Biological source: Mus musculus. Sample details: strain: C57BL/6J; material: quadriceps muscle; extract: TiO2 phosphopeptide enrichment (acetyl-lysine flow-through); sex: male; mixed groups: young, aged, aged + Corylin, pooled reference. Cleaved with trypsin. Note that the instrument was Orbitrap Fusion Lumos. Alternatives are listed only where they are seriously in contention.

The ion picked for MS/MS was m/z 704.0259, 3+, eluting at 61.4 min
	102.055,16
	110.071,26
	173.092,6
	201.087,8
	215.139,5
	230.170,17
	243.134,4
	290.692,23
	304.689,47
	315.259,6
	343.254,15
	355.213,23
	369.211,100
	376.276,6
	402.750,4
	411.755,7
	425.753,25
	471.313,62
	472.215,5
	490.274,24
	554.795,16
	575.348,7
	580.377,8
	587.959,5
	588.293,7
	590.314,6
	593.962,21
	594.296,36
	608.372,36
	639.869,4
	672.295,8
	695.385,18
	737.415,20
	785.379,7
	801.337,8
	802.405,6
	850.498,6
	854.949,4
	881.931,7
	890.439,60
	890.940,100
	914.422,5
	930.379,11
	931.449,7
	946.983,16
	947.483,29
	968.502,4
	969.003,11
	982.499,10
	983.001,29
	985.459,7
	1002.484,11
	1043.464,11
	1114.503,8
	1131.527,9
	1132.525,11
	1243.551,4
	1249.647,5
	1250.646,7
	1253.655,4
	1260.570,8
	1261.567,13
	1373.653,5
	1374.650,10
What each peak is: 102.055 is immonium E, 230.170 is cleaved tag, 369.211 is b4++, 425.753 is b5++, 490.274 is b6++, 554.795 is b7++, 737.415 is b4, 850.498 is b5, 1243.551 is y8-NH3
Peptide: (tmt)-YRTSIEEK(tmt)M(ox)T(ph)AAR
Match probability: 0.85
Could also be: n/a
PTMs: a TMT 6/10/11-plex tag on the N-terminus, a TMT 6/10/11-plex tag on K8, oxidation on M9 and phosphorylation on T10
Molecular formula: C81[13C]8H151N22[15N]2O30PS
Calculated monoisotopic mass: 2109.0695 Da
Share of listed intensity explained: 22%
Bonds covered: 4 of 12
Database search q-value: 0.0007
Neutral mass: 2109.056 Da
Stretches of unproven order: Y1-S4, K8-R13